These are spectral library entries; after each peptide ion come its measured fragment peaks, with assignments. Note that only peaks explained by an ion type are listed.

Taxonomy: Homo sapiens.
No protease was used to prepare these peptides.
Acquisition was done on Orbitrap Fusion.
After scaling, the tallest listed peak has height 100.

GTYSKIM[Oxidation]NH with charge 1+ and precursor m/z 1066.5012
#1 1002.501	100 <prec-64>
#2 650.352	97 <b6>
#3 632.340	91 <b6-18>
#4 733.388	51 <b7-64>
#5 466.242	46 <y4-64>
#6 622.359	38 <a6>
#7 409.173	35 <b4>
#8 156.077	35 <y1>
#9 353.157	30 <y3-64>
#10 270.120	27 <y2>
#11 417.156	27 <y3>
#12 530.239	23 <y4>
#13 537.266	21 <b5>
#14 847.434	21 <b8-64>
#15 681.369	20 <y6-64>
#16 379.198	18 <internal YSK>
#17 797.389	16 <b7>
#18 391.162	16 <b4-18>
#19 322.141	13 <b3>
#20 519.256	12 <b5-18>
#21 594.337	10 <y5-64>
#22 911.437	7 <b8>
#23 389.220	7 <internal KIM[Oxidation]>
#24 844.432	6 <y7-64>
#25 658.336	5 <y5>
#26 381.178	5 <a4>
#27 361.187	4 <internal YSK-18>
#28 252.109	4 <y2-18>
Estimated confidence: 99%

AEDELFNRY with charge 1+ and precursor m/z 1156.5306
#1 841.422	100 <y6>
#2 712.378	41 <y5>
#3 956.448	31 <y7>
#4 445.158	27 <b4>
#5 1139.498	23 <prec-17>
#6 975.454	14 <b8>
#7 245.078	13 <internal ED>
#8 558.241	12 <b5>
#9 316.115	11 <b3>
#10 262.118	10 <internal FN>
#11 417.162	9 <a4>
#12 530.248	7 <a5>
#13 358.161	5 <internal DEL>
#14 201.087	5 <b2>
#15 338.184	3 <y2>
Estimated confidence: 99%

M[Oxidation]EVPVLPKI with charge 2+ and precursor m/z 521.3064
#1 357.250	100 <y3>
#2 226.155	75 <internal PK>
#3 376.154	63 <b3>
#4 666.455	56 <y6>
#5 277.086	50 <b2>
#6 312.156	37 <b3-64>
#7 197.129	23 <internal VP>
#8 260.197	23 <y2>
#9 249.091	22 <a2>
#10 259.075	21 <b2-18>
#11 470.334	19 <y4>
#12 169.134	13 <internal VP-28>
#13 765.524	12 <y7>
#14 310.213	12 <internal PVL>
#15 339.240	11 <y3-18>
#16 333.731	8 <y6^2>
#17 358.144	7 <b3-18>
#18 213.087	6 <b2-64>
#19 508.276	6 <b5-64>
#20 296.197	5 <internal VPV>
#21 348.160	5 <a3>
#22 572.277	4 <b5>
#23 621.361	3 <b6-64>
#24 569.406	3 <y5>
#25 535.361	3 <internal PVLPK>
#26 407.266	3 <internal PVLP>
#27 132.102	2 <y1>
#28 211.144	2 <internal LP>
Estimated confidence: 99%

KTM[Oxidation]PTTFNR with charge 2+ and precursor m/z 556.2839
#1 735.380	100 <y6>
#2 919.465	48 <y8-64>
#3 818.415	34 <y7-64>
#4 983.461	11 <y8>
#5 882.416	10 <y7>
#6 524.283	9 <prec-64^2>
#7 638.327	7 <y5>
#8 537.279	5 <y4>
#9 175.119	5 <y1>
#10 313.188	4 <b3-64>
#11 718.354	4 <y6-17>
#12 547.280	4 <prec-18^2>
#13 717.366	3 <y6-18>
#14 230.150	2 <b2>
#15 436.232	2 <y3>
#16 547.771	2 <prec-17^2>
#17 101.107	2 <a1>
#18 965.445	2 <y8-18>
#19 249.090	2 <internal TM[Oxidation]>
#20 212.140	2 <b2-18>
#21 120.081	2 <imm F>
#22 213.124	1 <b2-17>
Estimated confidence: 99%

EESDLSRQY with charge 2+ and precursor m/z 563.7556
#1 868.416	100 <y7>
#2 553.274	77 <y4>
#3 666.357	61 <y5>
#4 781.384	37 <y6>
#5 241.082	28 <b2-18>
#6 231.098	28 <a2>
#7 536.247	19 <y4-17>
#8 799.359	14 <b7-18>
#9 466.241	12 <y3>
#10 443.142	11 <b4-18>
#11 259.092	8 <b2>
#12 136.076	8 <imm Y>
#13 649.331	8 <y5-17>
#14 203.066	7 <internal SD>
#15 102.055	7 <a1>
#16 449.214	6 <y3-17>
#17 927.425	5 <b8-18>
#18 851.388	5 <y7-17>
#19 997.460	4 <y8>
#20 850.408	4 <y7-18>
#21 328.113	4 <b3-18>
#22 244.141	3 <internal SR>
#23 182.081	3 <y1>
#24 979.450	3 <y8-18>
#25 310.141	3 <y2>
#26 292.130	3 <y2-18>
#27 764.355	3 <y6-17>
#28 293.113	3 <y2-17>
#29 357.225	3 <internal LSR>
Estimated confidence: 99%

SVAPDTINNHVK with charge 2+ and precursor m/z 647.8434
#1 1037.538	100 <y9>
#2 940.488	96 <y8>
#3 187.108	89 <b2>
#4 519.273	86 <y9^2>
#5 159.113	85 <a2>
#6 825.459	72 <y7>
#7 1019.523	48 <y9-18>
#8 611.328	47 <y5>
#9 724.413	30 <y6>
#10 213.087	28 <internal PD>
#11 1108.575	27 <y10>
#12 314.135	20 <internal PDT>
#13 383.240	17 <y3>
#14 923.459	17 <y8-17>
#15 554.792	17 <y10^2>
#16 497.285	16 <y4>
#17 922.467	15 <y8-18>
#18 594.297	12 <y5-17>
#19 147.113	12 <y1>
#20 808.432	11 <y7-17>
#21 185.092	10 <internal PD-28>
#22 258.145	10 <b3>
#23 246.182	8 <y2>
#24 284.124	7 <internal APD>
#25 655.307	7 <internal PDTINN>
#26 110.071	6 <imm H>
#27 129.103	5 <y1-18>
#28 385.171	4 <internal APDT>
#29 296.125	4 <internal PDT-18>
#30 470.745	4 <y8^2>
#31 1091.546	4 <y10-17>
#32 707.387	4 <y6-17>
#33 413.232	3 <y7^2>
#34 465.221	3 <internal NNHV>
#35 237.135	3 <internal HV>
#36 130.086	3 <y1-17>
Estimated confidence: 99%